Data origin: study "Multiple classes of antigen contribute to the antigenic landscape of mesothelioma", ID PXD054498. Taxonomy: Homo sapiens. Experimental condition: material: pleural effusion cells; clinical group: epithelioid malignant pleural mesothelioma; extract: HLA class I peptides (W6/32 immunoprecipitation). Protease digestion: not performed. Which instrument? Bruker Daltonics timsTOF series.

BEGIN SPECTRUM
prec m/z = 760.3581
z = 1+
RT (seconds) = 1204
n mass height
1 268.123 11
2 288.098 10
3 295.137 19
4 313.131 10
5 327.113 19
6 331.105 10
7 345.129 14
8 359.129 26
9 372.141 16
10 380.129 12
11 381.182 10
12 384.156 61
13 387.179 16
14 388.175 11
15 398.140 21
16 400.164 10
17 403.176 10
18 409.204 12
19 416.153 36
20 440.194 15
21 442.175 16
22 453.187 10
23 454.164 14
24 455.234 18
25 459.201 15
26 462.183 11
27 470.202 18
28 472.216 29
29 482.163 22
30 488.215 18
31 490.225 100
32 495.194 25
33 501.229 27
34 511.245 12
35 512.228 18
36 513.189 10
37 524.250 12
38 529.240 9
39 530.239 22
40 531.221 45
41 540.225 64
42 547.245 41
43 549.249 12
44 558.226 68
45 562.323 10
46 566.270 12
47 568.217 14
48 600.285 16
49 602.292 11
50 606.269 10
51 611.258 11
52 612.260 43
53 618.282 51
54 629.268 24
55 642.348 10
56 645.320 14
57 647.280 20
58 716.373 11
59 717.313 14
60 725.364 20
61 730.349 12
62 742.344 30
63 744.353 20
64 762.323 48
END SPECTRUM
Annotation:
mz,ion
490.23,y5
547.25,y6
618.28,y7
558.23,b7
629.27,b8
472.22,y5-H2O
529.24,y6-H2O
611.26,b8-H2O
530.24,a7
742.34,prec-H2O
288.10,int PSC
359.13,int PSCA
Candidates:
- AAAGPSCAL, probability 0.99
Mass error: -10.1 ppm
Share of listed intensity explained: 31%
Cleavages seen: 5 of 8
Organism: Homo sapiens